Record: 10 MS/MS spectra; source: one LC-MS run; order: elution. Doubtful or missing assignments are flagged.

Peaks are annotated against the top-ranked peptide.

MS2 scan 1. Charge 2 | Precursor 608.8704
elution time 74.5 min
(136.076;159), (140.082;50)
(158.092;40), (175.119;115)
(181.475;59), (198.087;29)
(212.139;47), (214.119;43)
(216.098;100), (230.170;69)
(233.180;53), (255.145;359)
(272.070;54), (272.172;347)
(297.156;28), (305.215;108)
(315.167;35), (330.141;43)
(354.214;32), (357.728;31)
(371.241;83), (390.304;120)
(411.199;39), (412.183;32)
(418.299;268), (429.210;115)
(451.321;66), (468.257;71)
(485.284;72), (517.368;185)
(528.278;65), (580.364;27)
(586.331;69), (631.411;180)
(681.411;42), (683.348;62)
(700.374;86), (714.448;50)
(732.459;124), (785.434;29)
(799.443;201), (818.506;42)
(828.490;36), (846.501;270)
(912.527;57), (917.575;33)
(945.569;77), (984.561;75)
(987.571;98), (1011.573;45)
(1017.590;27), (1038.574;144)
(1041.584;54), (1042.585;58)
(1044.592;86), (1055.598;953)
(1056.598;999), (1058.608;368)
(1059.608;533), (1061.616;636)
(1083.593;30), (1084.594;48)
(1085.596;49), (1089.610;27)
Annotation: 158.092 is y1-NH3; 175.119 is y1; 255.145 is y2-NH3; 272.172 is y2; 297.156 is internal VNT-H2O; 305.215 is intact tag; 315.167 is internal VNT; 330.141 is internal NTN; 354.214 is y3-NH3; 371.241 is y3; 390.304 is a1; 418.299 is b1; 429.210 is internal VNTN; 468.257 is y4-NH3; 485.284 is y4; 517.368 is b2; 586.331 is y5; 631.411 is b3; 683.348 is y6-NH3; 700.374 is y6; 714.448 is b4-H2O; 732.459 is b4; 799.443 is y7; 818.506 is a5; 828.490 is b5-H2O; 846.501 is b5; 917.575 is a6; 945.569 is b6
Best candidate: [TMTpro]-IVNTNVPR (99%)
Share of listed intensity explained: 38%
Cleavages seen: 7 of 7
Peptide ends: one end was not made by the enzyme

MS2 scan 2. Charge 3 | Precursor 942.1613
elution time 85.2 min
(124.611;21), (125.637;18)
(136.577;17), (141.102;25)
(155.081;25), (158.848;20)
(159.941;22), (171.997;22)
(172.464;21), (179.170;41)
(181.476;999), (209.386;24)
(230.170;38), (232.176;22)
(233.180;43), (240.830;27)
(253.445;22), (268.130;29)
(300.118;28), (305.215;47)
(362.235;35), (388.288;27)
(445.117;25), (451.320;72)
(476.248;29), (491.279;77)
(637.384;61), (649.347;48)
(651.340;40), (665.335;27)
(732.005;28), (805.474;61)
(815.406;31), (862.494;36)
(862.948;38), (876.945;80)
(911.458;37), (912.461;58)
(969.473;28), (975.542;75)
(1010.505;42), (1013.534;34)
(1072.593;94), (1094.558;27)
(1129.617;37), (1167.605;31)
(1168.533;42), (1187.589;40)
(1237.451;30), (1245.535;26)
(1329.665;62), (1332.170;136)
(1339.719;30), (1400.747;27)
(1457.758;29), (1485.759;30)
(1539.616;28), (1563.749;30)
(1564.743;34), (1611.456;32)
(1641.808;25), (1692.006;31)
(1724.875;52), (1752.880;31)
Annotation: 268.130 is internal GPP[Oxidation]; 300.118 is internal P[Oxidation]GE; 305.215 is intact tag; 362.235 is b1; 451.320 is y1; 491.279 is b2; 637.384 is y3; 649.347 is b4; 665.335 is b11²⁺; 805.474 is y5; 862.494 is y6; 876.945 is b16²⁺; 975.542 is y7; 1010.505 is b19²⁺; 1013.534 is b8-NH3; 1072.593 is y8; 1094.558 is b21²⁺; 1129.617 is y9; 1167.605 is y22²⁺; 1187.589 is b23²⁺; 1329.665 is b11; 1339.719 is y11; 1457.758 is a13; 1485.759 is b13; 1752.880 is b16
Best candidate: [TMTpro]-GETGPAGRP[Oxidation]GEVGPP[Oxidation]GPP[Oxidation]GPAGEK[TMTpro] (70%)

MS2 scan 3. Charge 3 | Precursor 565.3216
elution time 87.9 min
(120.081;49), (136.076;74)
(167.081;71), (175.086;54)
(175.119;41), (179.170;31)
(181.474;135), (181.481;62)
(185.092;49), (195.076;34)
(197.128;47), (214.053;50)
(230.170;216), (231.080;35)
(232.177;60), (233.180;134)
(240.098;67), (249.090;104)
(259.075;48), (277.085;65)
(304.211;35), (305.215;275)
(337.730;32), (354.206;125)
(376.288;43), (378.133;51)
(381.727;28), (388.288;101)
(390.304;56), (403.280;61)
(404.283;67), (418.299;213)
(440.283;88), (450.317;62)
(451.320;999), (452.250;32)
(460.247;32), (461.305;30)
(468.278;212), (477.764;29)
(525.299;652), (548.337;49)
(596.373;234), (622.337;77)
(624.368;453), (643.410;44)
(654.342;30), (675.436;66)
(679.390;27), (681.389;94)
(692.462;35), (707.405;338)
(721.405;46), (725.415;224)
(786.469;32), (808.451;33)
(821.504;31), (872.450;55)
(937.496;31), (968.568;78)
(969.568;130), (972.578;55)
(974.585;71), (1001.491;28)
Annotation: 136.076 is Imm-Y; 231.080 is internal TM[Oxidation]-H2O; 249.090 is internal TM[Oxidation]; 259.075 is internal M[Oxidation]E-H2O; 277.085 is internal M[Oxidation]E; 305.215 is intact tag; 378.133 is internal TM[Oxidation]E; 440.283 is a1; 451.320 is y1; 468.278 is b1; 525.299 is b2; 596.373 is a3; 624.368 is b3; 675.436 is y3-NH3; 692.462 is y3; 707.405 is b4-H2O; 725.415 is b4; 808.451 is b5-CH4SO; 821.504 is y4; 872.450 is b5; 937.496 is b6-CH4SO; 1001.491 is b6
Best candidate: [TMTpro]-YGVTM[Oxidation]EQIK[TMTpro] selected as M+1 (99%)
Share of listed intensity explained: 60%
Cleavages seen: 7 of 8

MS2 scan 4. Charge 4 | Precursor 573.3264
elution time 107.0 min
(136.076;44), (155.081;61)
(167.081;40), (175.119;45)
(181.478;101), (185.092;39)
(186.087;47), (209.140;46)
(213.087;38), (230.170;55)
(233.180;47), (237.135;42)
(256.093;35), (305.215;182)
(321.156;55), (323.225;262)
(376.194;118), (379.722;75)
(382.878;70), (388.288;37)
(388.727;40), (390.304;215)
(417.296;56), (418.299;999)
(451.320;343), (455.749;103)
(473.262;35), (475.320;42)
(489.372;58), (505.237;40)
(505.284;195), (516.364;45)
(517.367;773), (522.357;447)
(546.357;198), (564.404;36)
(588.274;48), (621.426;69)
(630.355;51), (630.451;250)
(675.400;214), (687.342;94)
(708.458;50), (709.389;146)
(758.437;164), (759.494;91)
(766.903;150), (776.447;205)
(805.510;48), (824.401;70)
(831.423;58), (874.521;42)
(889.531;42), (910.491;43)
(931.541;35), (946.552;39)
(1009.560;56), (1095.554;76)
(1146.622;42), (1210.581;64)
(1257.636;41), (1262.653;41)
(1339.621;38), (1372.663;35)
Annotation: 155.081 is internal GP; 167.081 is internal PS-H2O; 185.092 is internal PS; 186.087 is internal GAG; 305.215 is intact tag; 390.304 is a1; 418.299 is b1; 451.320 is y1; 522.357 is y2; 546.357 is b2; 621.426 is y3; 675.400 is b3; 708.458 is y4; 758.437 is b4-H2O; 776.447 is b4; 805.510 is y5; 889.531 is b5; 946.552 is b6
Best candidate: [TMTpro]-LQETLGQ[Deamidated]AGAGPGPSVAK[TMTpro] (90%)
Share of listed intensity explained: 46%
Cleavages seen: 11 of 17
Protein's organism: Mus musculus

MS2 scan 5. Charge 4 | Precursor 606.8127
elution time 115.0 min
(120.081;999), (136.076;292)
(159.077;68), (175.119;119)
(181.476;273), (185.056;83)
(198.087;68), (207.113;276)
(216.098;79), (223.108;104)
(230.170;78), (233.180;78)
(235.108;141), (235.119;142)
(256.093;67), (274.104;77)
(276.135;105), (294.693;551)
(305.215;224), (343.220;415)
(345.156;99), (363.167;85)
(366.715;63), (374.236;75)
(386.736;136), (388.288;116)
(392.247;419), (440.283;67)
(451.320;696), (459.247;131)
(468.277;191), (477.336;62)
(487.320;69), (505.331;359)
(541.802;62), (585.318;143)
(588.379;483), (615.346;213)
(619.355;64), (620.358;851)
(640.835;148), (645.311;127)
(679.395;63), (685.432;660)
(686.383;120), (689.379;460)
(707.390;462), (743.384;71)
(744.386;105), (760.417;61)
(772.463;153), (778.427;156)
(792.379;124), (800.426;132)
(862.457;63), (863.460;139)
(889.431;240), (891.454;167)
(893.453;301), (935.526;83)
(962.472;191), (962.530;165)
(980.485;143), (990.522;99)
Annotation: 120.081 is Imm-F; 136.076 is Imm-Y; 159.077 is internal SA; 198.087 is internal QS-H2O; 207.113 is internal SF-CO; 216.098 is internal QS; 235.108 is internal SF; 235.119 is internal PH; 256.093 is internal DSA-H2O; 274.104 is internal DSA; 276.135 is internal FQ; 294.693 is y2²⁺; 305.215 is intact tag; 343.220 is y3²⁺; 345.156 is internal SFQ-H2O; 363.167 is internal SFQ; 386.736 is y4²⁺; 392.247 is b1; 451.320 is y1; 477.336 is a2; 487.320 is b2-H2O; 505.331 is b2; 541.802 is y6²⁺; 585.318 is y7²⁺; 588.379 is y2; 620.358 is b3; 640.835 is y8-NH3²⁺; 679.395 is a4; 685.432 is y3; 689.379 is b4-H2O; 707.390 is b4; 760.417 is b5-H2O; 772.463 is y4; 778.427 is b5; 893.453 is b6; 935.526 is y5; 962.472 is b7-H2O; 980.485 is b7
Best candidate: [TMTpro]-SLDSADSFQSFYSPHK[TMTpro] (99%)
Share of listed intensity explained: 75%
Cleavages seen: 14 of 15
Protein's organism: Homo sapiens
Peptide ends: one end was not made by the enzyme

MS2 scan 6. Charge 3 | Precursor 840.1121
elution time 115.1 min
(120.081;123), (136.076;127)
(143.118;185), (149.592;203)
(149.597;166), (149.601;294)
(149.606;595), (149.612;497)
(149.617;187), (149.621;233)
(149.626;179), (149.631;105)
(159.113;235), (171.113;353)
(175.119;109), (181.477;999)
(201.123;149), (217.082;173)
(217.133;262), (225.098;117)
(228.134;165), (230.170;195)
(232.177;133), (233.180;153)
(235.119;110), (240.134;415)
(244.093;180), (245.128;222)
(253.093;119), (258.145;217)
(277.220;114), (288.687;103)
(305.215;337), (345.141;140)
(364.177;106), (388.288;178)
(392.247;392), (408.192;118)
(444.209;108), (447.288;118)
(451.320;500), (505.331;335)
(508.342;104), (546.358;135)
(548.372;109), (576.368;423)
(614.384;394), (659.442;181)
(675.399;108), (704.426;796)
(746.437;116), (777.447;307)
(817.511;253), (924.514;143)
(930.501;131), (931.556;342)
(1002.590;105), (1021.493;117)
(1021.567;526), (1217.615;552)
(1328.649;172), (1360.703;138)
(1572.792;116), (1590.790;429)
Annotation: 120.081 is Imm-F; 136.076 is Imm-Y; 305.215 is intact tag; 392.247 is b1; 408.192 is internal PFY; 451.320 is y1; 505.331 is b2; 548.372 is a3; 576.368 is b3; 614.384 is y2; 704.426 is b4; 777.447 is y3; 817.511 is b5; 924.514 is y4; 931.556 is b6; 1002.590 is b7; 1021.567 is y5; 1360.703 is b10
Best candidate: [TMTpro]-SIAQLNAENDHPFYYK[TMTpro] (99%)
Share of listed intensity explained: 35%
Cleavages seen: 13 of 15
Protein's organism: Mus musculus
Peptide ends: one end was not made by the enzyme

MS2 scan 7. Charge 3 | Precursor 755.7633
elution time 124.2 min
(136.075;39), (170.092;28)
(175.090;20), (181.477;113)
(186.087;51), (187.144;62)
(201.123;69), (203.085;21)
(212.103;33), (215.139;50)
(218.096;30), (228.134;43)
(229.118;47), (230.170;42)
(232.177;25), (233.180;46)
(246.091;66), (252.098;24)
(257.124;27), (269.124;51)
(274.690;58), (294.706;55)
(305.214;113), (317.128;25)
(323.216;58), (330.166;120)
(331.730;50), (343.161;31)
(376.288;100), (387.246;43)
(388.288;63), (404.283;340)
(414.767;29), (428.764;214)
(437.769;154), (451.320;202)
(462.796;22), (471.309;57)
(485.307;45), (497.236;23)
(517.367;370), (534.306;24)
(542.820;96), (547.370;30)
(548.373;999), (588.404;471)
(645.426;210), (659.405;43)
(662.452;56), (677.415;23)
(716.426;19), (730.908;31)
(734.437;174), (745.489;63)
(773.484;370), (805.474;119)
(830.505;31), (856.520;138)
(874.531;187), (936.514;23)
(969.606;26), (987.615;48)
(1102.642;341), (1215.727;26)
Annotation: 175.090 is internal MA-CO; 186.087 is internal GQ; 187.144 is internal TL-CO; 201.123 is internal LD-CO; 203.085 is internal MA; 215.139 is internal TL; 218.096 is internal NM-CO; 228.134 is internal IN; 229.118 is internal LD; 246.091 is internal NM; 257.124 is internal AGQ; 274.690 is y2²⁺; 305.214 is intact tag; 317.128 is internal NMA; 330.166 is internal TLD; 343.161 is internal DIN; 376.288 is a1; 404.283 is b1; 451.320 is y1; 517.367 is b2; 548.373 is y2; 588.404 is b3; 645.426 is b4; 659.405 is y3-H2O; 677.415 is y3; 716.426 is y4-H2O; 734.437 is y4; 745.489 is a5; 773.484 is b5; 805.474 is y5; 856.520 is b6-H2O; 874.531 is b6; 936.514 is y6; 969.606 is b7-H2O; 987.615 is b7; 1102.642 is b8; 1215.727 is b9
Best candidate: [TMTpro]-VLAGQTLDINMAGEPK[TMTpro] (99%)
Share of listed intensity explained: 78%
Cleavages seen: 15 of 15

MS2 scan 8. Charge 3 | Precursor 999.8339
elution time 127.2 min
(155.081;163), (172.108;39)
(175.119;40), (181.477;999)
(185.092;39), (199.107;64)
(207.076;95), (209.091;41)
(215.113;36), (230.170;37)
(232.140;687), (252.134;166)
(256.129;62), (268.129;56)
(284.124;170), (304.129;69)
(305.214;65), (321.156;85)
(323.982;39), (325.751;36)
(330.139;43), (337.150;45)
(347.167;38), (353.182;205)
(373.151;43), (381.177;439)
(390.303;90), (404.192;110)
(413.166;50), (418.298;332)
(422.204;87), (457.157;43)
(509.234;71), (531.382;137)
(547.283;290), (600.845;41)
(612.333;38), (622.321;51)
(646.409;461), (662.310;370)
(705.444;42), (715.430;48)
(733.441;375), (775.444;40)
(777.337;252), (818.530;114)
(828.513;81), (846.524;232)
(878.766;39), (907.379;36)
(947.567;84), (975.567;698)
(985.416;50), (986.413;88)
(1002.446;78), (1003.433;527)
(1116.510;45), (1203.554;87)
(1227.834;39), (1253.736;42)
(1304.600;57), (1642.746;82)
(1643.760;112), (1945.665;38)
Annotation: 155.081 is internal PG; 175.119 is y1; 185.092 is internal PS; 215.113 is y2-NH3; 232.140 is y2; 252.134 is internal PPG; 284.124 is internal PGE; 305.214 is intact tag; 330.139 is y3-NH3; 347.167 is y3; 381.177 is internal EPPG; 390.303 is a1; 418.298 is b1; 457.157 is internal PEN[Deamidated]D; 531.382 is b2; 547.283 is y5; 646.409 is b3; 662.310 is y6; 705.444 is a4; 715.430 is b4-H2O; 733.441 is b4; 777.337 is y7; 818.530 is a5; 828.513 is b5-H2O; 846.524 is b5; 947.567 is a6; 975.567 is b6; 985.416 is y9-H2O; 986.413 is y9-NH3; 1003.433 is y9; 1116.510 is y10; 1203.554 is y11; 1304.600 is y12; 1642.746 is y16; 1643.760 is y16+i
Best candidate: [TMTpro]-LLDSLEPPGEPGPSTSIPEN[Deamidated]DTVDGR (99%)
Share of listed intensity explained: 71%
Cleavages seen: 17 of 25
Protein's organism: Mus musculus

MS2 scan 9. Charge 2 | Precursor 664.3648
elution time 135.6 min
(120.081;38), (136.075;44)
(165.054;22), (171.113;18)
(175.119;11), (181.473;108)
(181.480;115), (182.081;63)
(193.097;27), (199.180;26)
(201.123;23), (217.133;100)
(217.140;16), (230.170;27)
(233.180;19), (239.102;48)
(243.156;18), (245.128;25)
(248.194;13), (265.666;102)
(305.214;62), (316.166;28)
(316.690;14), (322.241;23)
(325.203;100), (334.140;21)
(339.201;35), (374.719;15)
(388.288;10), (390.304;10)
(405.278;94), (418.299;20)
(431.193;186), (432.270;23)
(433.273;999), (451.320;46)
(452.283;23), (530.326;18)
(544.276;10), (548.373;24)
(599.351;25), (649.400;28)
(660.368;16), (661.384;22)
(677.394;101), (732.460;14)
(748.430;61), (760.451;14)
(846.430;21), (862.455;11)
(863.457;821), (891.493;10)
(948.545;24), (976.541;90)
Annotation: 120.081 is Imm-F; 136.075 is Imm-Y; 171.113 is internal IG; 182.081 is y1; 217.133 is internal PF-CO; 239.102 is y2; 245.128 is internal PF; 305.214 is intact tag; 316.166 is internal PFA; 334.140 is internal FAD; 405.278 is a1; 431.193 is internal PFAD; 433.273 is b1; 530.326 is b2; 544.276 is internal PFADL; 649.400 is a3; 660.368 is b3-NH3; 677.394 is b3; 748.430 is b4; 846.430 is b5-NH3; 863.457 is b5; 948.545 is a6; 976.541 is b6
Best candidate: [TMTpro]-QPFADLIGY (99%)
Share of listed intensity explained: 75%
Cleavages seen: 8 of 8
Protein's organism: Mus musculus
Peptide ends: one end was not made by the enzyme

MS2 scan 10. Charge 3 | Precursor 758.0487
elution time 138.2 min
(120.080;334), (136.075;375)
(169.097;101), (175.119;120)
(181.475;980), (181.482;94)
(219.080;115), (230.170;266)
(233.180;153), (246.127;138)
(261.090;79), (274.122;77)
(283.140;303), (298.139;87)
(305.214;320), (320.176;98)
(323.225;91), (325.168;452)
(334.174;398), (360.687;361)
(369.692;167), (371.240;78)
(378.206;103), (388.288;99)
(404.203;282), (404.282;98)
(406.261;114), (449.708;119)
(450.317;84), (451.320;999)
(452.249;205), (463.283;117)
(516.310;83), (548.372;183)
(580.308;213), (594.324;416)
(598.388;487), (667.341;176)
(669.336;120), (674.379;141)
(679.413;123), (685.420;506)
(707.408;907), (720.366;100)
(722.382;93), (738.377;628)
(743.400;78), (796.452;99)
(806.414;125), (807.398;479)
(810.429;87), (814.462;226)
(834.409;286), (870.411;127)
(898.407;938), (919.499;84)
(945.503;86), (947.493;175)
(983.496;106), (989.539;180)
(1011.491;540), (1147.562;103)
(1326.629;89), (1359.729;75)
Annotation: 120.080 is Imm-F; 305.214 is intact tag; 451.320 is y1; 452.249 is b1; 516.310 is b2-CH4SO; 580.308 is b2; 598.388 is y2; 667.341 is b3; 674.379 is b4-CH4SO; 685.420 is y3; 720.366 is b4-H2O; 738.377 is b4; 796.452 is y4-H2O; 814.462 is y4; 834.409 is b5-CH4SO; 870.411 is a5; 898.407 is b5; 945.503 is y5; 947.493 is b6-CH4SO; 983.496 is a6; 1011.491 is b6; 1147.562 is y7; 1326.629 is b9
Best candidate: [TMTpro]-M[Oxidation]QSAC[Carbamidomethyl]LLSDMESFK[TMTpro] selected as M+1 (99%)
Share of listed intensity explained: 45%
Cleavages seen: 12 of 13

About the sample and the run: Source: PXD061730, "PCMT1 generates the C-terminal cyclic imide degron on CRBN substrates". Organisms in this study: Homo sapiens and Mus musculus. Sample conditions: run type: fraction series; material: hippocampus; tmt channels: wild type and Crbn knockout mice (4 each); fraction: 14. Proteolysis: trypsin. Data were collected with HCD fragmentation on Orbitrap Eclipse.